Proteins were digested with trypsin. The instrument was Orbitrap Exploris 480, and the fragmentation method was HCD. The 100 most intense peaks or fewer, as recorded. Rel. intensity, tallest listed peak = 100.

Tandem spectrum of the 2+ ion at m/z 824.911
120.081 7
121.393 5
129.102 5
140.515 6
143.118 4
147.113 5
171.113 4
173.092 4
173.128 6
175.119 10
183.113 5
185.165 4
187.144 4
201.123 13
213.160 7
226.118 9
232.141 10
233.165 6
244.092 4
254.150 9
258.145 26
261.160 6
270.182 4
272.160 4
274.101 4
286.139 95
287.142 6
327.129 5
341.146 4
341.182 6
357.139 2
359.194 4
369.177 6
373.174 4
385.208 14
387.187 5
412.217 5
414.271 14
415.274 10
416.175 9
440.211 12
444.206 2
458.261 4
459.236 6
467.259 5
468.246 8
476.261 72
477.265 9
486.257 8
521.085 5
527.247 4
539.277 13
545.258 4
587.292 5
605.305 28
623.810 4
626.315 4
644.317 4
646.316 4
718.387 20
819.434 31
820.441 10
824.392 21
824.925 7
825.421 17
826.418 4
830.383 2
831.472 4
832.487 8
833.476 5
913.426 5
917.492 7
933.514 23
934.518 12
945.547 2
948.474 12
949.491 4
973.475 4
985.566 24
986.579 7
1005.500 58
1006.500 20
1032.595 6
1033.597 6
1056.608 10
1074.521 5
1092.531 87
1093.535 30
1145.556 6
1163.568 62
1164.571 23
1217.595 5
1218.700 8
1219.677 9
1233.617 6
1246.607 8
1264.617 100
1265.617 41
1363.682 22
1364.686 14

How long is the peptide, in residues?
16 residues long.

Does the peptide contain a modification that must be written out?
Yes; deamidation on N1.

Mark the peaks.
175.119 (y1 +R) | 232.141 (y2 +G) | 476.261 (y4 +PF) | 605.305 (y5 +E) | 718.387 (y6 +I) | 819.434 (y7 +T) | 948.474 (y8 +E) | 1005.500 (y9 +G) | 1092.531 (y10 +S) | 1163.568 (y11 +A) | 1264.617 (y12 +T) | 1363.682 (y13 +V) | 286.139 (b3 +N[Deamidated]GI) | 385.208 (b4 +V) | 486.257 (b5 +T) | 830.383 (b9) | 459.236 (y4-NH3) | 587.292 (y5-H2O) | 1074.521 (y10-H2O) | 1145.556 (y11-H2O) | 1246.607 (y12-H2O) | 623.810 (y12-H2O++) | 468.246 (b5-H2O) | 539.277 (b6-H2O) | 626.315 (b7-H2O) | 913.426 (b10-H2O) | 258.145 (a3) | 458.261 (a5) | 143.118 (GI-CO internal) | 171.113 (GI internal) | 173.092 (TA internal) | 173.128 (VT-CO internal) | 183.113 (VT-H2O internal) | 185.165 (IV-CO internal) | 201.123 (VT internal) | 213.160 (IV internal) | 254.150 (VTA-H2O internal) | 270.182 (GIV internal) | 272.160 (VTA internal) | 274.101 (SGE internal) | 359.194 (VTAS internal) | 120.081 (imm. F) | 287.142 (b3 13C) | 477.265 (y4 13C) | 820.441 (y7 13C) | 1006.500 (y9 13C) | 1093.535 (y10 13C) | 1164.571 (y11 13C) | 1265.617 (y12 13C) | 1364.686 (y13 13C)

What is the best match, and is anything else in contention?
N[Deamidated]GIVTASGETIEPFGR
Certainty: firm

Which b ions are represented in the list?
b3, b4, b5 and b9.

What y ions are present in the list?
y1, y2, y4, y5, y6, y7, y8, y9, y10, y11, y12 and y13.

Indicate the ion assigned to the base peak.
m/z: 1264.617 | Ion: y12 | Description: the last 12 residues (TASGETIEPFGR), charge 1+

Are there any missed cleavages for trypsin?
None.